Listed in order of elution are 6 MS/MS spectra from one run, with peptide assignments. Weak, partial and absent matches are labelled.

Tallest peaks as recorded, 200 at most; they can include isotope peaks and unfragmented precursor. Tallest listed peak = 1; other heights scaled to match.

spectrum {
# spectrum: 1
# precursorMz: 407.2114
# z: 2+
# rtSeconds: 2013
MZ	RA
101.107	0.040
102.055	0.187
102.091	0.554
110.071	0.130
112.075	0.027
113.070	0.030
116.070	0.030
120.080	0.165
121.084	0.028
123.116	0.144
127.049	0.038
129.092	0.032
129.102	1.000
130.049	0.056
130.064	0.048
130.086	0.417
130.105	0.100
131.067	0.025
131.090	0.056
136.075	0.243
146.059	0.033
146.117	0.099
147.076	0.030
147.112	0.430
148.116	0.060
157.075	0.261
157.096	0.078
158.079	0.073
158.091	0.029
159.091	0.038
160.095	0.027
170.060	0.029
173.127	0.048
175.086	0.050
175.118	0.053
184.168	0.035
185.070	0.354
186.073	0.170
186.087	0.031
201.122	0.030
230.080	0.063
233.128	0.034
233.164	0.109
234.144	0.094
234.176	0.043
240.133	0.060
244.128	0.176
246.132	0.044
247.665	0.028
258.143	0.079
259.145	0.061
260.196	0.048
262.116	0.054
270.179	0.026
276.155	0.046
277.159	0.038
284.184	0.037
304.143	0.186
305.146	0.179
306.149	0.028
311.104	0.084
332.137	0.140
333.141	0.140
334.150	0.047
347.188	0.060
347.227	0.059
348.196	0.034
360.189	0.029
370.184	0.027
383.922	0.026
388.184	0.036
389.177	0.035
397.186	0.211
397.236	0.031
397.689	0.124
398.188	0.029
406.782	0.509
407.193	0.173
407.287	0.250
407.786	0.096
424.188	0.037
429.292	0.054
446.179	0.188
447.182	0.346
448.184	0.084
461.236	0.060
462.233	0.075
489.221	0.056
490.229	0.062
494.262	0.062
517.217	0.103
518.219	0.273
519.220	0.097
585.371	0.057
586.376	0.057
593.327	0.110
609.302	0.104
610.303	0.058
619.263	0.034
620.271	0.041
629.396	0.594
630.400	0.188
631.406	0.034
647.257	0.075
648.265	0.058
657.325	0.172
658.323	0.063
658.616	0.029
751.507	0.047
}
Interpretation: GVYM(ox)ISK
Estimated confidence: 75%
Lower-ranked matches: none close
Neutral mass: 812.408 Da
Annotated peaks:
- 101.107: imm. K
- 129.102: a2
- 130.086: y1-NH3
- 131.090: y1-NH3 isotope
- 136.075: imm. Y
- 147.112: y1
- 148.116: y1 isotope
- 157.096: b2
- 234.144: y2
- 347.227: y3
- 370.184: y6-NH3²⁺
- 424.188: internal YM(ox)I
- 494.262: y4
- 593.327: y5-CH4SO
- 657.325: y5
- 658.323: y5 isotope

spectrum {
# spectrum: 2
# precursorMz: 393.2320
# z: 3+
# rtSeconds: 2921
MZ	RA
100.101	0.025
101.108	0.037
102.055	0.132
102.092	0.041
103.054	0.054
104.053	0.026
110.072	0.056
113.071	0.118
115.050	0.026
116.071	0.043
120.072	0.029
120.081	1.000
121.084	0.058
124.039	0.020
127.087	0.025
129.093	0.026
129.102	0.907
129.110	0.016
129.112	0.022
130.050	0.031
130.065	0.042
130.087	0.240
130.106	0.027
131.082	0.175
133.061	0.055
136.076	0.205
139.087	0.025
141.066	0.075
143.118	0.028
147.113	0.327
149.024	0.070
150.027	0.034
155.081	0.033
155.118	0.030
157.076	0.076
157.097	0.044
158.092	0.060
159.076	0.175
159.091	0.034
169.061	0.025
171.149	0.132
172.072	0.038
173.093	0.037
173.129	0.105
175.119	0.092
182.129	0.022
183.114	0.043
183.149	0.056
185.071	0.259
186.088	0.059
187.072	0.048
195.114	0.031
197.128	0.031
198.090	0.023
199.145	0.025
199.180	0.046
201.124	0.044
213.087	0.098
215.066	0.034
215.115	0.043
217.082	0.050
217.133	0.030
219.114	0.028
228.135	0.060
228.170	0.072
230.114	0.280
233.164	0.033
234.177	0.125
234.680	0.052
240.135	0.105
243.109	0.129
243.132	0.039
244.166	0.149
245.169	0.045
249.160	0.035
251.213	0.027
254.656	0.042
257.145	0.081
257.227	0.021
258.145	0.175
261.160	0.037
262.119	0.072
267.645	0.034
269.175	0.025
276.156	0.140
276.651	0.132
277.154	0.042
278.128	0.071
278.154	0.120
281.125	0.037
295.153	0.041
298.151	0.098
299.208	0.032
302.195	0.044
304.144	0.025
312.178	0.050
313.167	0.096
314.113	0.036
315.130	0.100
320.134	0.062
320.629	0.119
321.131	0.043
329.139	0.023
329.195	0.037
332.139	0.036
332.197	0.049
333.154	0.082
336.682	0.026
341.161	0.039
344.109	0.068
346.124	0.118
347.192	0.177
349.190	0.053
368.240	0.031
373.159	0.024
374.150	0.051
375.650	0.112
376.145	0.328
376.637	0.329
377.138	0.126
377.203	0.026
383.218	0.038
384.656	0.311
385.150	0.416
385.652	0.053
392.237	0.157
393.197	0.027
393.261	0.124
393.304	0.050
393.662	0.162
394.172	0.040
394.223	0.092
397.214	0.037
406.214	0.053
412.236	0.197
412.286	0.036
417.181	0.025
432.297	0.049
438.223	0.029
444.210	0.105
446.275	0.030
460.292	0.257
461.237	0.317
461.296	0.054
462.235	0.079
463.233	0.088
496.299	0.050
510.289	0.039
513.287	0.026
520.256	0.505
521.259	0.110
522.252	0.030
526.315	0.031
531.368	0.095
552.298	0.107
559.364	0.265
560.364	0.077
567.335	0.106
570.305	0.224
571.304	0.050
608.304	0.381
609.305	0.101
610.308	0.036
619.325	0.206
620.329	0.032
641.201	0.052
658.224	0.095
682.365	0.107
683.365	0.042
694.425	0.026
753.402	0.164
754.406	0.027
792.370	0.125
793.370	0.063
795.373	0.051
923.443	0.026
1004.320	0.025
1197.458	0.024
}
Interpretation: KAFLVVGGGAMK
Estimated confidence: 98%
Lower-ranked matches: none close
Monoisotopic mass: 1176.6689 Da | Error: +4.5 ppm | Cleavages seen: 8 of 11 | Source protein: Iron-containing alcohol dehydrogenase (GXM18_03900, A0ABX6J7A6) | Neutral mass: 1176.674 Da
Annotated peaks:
- 101.108: a1
- 104.053: imm. M
- 120.081: imm. F
- 121.084: imm. F isotope
- 129.102: y1-H2O
- 130.087: y1-NH3
- 147.113: y1
- 172.072: internal GGG
- 182.129: b2-H2O
- 183.114: b2-NH3
- 186.088: internal GGA
- 243.109: internal GGGA
- 278.154: y2
- 329.195: b3-H2O
- 332.197: internal AFL
- 349.190: y3
- 406.214: y4
- 432.297: a4
- 460.292: b4
- 461.296: b4 isotope
- 463.233: y5
- 520.256: y6
- 521.259: y6 isotope
- 531.368: a5
- 559.364: b5
- 560.364: b5 isotope
- 619.325: y7
- 620.329: y7 isotope

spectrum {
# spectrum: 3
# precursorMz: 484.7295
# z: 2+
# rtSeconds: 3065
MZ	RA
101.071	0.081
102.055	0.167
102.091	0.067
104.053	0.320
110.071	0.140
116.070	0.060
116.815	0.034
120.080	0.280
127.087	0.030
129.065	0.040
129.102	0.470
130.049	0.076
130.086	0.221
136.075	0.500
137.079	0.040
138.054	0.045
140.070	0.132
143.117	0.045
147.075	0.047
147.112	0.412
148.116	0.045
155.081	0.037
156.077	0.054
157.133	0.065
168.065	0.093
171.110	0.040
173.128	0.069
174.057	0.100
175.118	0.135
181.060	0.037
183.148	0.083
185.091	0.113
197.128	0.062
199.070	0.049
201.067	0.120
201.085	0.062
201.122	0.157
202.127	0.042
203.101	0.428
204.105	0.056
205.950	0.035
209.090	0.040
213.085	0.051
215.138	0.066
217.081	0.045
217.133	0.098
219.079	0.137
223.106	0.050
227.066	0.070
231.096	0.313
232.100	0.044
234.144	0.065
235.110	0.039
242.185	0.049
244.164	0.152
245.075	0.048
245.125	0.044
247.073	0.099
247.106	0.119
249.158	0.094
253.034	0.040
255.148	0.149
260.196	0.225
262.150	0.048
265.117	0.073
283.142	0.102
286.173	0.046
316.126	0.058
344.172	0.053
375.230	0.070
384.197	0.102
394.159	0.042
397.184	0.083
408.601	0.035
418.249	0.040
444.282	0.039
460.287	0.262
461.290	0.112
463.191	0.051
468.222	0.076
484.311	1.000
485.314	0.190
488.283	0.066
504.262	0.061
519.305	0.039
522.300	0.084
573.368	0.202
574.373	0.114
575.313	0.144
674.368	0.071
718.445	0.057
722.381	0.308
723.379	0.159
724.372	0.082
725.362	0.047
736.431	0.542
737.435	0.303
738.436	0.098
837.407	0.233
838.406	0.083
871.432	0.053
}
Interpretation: MDFSNNLK
Estimated confidence: 95%
Lower-ranked matches: none close
Monoisotopic mass: 967.4433 Da | Error: +1.2 ppm | Cleavages seen: 6 of 7 | Source protein: XRE family transcriptional regulator (E5259_27365, A0A7G5N294) | Neutral mass: 967.444 Da
Annotated peaks:
- 104.053: imm. M
- 120.080: imm. F
- 129.102: y1-H2O
- 130.086: y1-NH3
- 147.112: y1
- 148.116: y1 isotope
- 219.079: a2
- 242.185: y2-H2O
- 247.073: b2
- 260.196: y2
- 316.126: internal SNN
- 463.191: internal FSNN
- 488.283: y4
- 575.313: y5
- 722.381: y6
- 723.379: y6 isotope
- 837.407: y7
- 838.406: y7 isotope
Another precursor seems to contribute: TEYIATIR/2 at m/z 483.77, with y1 175.118, b2 231.096, b3 394.159, y4 460.287, y5 573.368, y6 736.431

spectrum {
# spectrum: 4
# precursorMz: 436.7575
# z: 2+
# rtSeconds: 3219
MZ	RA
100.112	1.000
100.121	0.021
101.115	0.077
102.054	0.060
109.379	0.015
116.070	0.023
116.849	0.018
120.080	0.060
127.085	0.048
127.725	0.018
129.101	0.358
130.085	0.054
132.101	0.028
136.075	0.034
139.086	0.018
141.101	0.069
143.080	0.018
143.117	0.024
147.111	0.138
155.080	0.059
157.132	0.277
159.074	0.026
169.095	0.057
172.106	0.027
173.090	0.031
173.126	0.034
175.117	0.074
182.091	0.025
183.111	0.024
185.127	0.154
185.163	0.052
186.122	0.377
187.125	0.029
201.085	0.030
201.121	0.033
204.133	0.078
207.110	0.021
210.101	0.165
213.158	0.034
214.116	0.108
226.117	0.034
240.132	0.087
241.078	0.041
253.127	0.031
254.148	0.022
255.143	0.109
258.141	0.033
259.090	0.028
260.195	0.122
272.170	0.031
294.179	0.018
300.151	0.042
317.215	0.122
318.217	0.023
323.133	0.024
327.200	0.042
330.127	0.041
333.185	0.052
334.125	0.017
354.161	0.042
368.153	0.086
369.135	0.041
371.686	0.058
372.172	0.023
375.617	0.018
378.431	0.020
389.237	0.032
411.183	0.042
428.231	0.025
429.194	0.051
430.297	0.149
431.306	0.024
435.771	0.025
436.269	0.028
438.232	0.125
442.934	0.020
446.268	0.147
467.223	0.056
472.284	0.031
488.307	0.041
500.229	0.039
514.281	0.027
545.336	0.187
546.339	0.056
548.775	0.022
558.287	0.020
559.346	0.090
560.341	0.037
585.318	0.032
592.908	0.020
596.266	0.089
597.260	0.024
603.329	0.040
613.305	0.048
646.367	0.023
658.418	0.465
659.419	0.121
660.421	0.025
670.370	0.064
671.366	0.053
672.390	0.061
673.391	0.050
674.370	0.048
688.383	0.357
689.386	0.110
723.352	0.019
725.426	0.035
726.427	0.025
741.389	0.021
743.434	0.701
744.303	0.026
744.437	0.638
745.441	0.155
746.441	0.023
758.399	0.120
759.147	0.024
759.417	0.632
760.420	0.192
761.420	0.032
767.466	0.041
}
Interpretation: LAEELGIK
Estimated confidence: 99%
Lower-ranked matches: none close
Monoisotopic mass: 871.5015 Da | Error: -1.2 ppm | Cleavages seen: 7 of 7 | Source protein: Cytidylate kinase-like family protein (GXM18_03610, A0ABX6J6X9) | Neutral mass: 871.500 Da
Annotated peaks:
- 102.054: imm. E
- 129.101: y1-H2O
- 130.085: y1-NH3
- 147.111: y1
- 157.132: a2
- 185.127: b2
- 260.195: y2
- 300.151: internal ELG
- 317.215: y3
- 318.217: y3 isotope
- 330.127: internal AEE
- 354.161: internal EEL-H2O
- 372.172: internal EEL
- 429.194: internal EELG
- 430.297: y4
- 559.346: y5
- 670.370: y6-H2O
- 688.383: y6
- 689.386: y6 isotope
- 759.417: y7
- 760.420: y7 isotope
- 761.420: y7 2nd isotope

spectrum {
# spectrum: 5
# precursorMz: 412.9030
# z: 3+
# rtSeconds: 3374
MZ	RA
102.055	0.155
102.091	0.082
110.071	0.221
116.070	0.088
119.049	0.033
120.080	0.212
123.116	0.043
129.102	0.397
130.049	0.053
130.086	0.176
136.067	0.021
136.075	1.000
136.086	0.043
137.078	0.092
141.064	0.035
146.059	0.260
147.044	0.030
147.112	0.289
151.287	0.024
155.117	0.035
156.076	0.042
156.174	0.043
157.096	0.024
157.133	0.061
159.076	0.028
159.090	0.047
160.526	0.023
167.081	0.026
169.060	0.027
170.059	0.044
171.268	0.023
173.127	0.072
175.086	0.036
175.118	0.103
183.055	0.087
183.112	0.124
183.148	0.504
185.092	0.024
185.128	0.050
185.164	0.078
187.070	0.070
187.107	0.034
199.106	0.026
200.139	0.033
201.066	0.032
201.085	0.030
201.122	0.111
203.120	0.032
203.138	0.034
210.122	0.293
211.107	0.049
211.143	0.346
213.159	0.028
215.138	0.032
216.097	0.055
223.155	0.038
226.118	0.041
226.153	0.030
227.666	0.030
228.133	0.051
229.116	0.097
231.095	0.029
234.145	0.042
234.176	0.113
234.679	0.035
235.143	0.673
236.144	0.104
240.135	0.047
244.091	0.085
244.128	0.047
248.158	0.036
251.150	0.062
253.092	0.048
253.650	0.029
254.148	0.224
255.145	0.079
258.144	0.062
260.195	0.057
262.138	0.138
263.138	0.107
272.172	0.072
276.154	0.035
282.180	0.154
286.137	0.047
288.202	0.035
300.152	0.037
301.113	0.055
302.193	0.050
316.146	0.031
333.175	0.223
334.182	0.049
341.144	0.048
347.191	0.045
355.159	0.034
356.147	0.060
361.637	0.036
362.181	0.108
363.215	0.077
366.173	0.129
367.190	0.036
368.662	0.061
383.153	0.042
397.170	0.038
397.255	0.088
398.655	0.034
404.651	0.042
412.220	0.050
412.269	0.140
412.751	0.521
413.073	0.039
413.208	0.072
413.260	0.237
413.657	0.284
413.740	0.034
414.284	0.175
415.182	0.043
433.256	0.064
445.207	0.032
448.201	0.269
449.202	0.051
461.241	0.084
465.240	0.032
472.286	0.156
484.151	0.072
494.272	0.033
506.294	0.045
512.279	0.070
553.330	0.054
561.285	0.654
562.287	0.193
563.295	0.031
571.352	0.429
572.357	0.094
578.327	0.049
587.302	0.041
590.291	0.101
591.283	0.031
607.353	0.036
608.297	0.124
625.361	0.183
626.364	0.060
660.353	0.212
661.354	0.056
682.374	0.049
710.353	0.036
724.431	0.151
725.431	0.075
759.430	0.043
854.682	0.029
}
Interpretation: LNEGVVLDHIK
Estimated confidence: 90%
Lower-ranked matches: none close
Monoisotopic mass: 1235.6874 Da | Error: -0.2 ppm | Cleavages seen: 7 of 10 | Source protein: Aspartate carbamoyltransferase regulatory subunit (GXM18_00515, A0ABX6J5A1) | Neutral mass: 1235.687 Da
Annotated peaks:
- 102.055: imm. E
- 110.071: imm. H
- 129.102: y1-H2O
- 130.086: y1-NH3
- 147.112: y1
- 200.139: a2
- 210.122: b2-H2O
- 211.107: b2-NH3
- 228.133: b2
- 260.195: y2
- 397.170: b4-NH3
- 397.255: y3
- 494.272: y4-H2O
- 512.279: y4
- 607.353: y5-H2O
- 625.361: y5
- 626.364: y5 isotope
- 724.431: y6
- 725.431: y6 isotope

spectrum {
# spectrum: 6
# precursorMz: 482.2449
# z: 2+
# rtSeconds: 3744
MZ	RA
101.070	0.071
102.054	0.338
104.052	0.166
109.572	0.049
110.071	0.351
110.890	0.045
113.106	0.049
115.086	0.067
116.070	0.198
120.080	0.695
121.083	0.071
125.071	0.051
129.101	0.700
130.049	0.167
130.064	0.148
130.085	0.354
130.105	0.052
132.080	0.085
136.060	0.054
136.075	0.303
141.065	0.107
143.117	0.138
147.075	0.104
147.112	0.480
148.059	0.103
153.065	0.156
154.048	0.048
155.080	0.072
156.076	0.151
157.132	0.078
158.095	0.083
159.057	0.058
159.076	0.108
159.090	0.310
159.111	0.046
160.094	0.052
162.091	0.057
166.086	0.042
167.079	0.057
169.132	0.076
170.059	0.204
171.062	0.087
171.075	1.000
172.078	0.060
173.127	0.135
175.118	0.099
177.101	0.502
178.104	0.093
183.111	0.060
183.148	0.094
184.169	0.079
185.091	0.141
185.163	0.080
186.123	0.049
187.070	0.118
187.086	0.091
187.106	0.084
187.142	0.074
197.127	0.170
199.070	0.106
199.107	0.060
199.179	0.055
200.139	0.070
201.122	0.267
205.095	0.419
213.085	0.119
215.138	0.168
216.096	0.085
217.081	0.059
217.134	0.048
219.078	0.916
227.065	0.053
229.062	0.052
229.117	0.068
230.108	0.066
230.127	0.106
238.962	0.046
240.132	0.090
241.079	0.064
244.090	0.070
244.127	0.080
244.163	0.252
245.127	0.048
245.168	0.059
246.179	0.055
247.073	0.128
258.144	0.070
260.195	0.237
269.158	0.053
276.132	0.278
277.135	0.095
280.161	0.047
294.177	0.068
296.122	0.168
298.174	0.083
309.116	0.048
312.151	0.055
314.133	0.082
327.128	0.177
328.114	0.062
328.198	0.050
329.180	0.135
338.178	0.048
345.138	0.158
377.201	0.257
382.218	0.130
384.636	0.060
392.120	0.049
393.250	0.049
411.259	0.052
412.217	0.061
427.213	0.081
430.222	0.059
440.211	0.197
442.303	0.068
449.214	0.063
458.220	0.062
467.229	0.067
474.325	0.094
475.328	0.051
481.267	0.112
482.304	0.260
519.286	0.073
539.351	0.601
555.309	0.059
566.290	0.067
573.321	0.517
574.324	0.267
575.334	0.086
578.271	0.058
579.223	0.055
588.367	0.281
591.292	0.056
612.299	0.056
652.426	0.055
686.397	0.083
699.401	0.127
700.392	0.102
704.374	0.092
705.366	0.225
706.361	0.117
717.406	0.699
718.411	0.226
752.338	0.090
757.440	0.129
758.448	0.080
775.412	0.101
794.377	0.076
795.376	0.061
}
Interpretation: DMENTLLK
Estimated confidence: 80%
Lower-ranked matches: none close
Neutral mass: 962.475 Da
Annotated peaks:
- 102.054: imm. E
- 104.052: imm. M
- 129.101: y1-H2O
- 130.085: y1-NH3
- 147.112: y1
- 219.078: a2
- 229.062: b2-H2O
- 247.073: b2
- 260.195: y2
- 327.128: internal ENT-H2O
- 329.180: internal NTL
- 345.138: internal ENT
- 458.220: internal ENTL
- 474.325: y4
- 475.328: y4 isotope
- 588.367: y5
- 699.401: y6-H2O
- 717.406: y6
- 718.411: y6 isotope
Another precursor seems to contribute: GFAIPVTEK/2 at m/z 481.27, with b2 205.095, b3 276.132, y3 377.201, y5 573.321, y7 757.440

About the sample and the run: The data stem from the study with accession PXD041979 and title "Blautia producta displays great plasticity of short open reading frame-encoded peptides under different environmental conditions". The sample under study is from Blautia producta ATCC 27340 = DSM 2950. These conditions combined YCFA or BHI medium, different pH values and supplements (yeast extract, short-chain fatty acids or LPS). Full proteomes and low-molecular-weight fractions (after acidic or basic depletion of large proteins) were analysed by bottom-up proteomics, and two conditions were also analysed by top-down proteomics. Conditions of this sample: strain: DSM 2950; genome: CP039126; material: cells; time: exponential phase; medium: YCFA; extract: low-molecular-weight fraction, basic depletion (ACN/TEAB). The digesting enzyme was trypsin. Peptides were fragmented with HCD.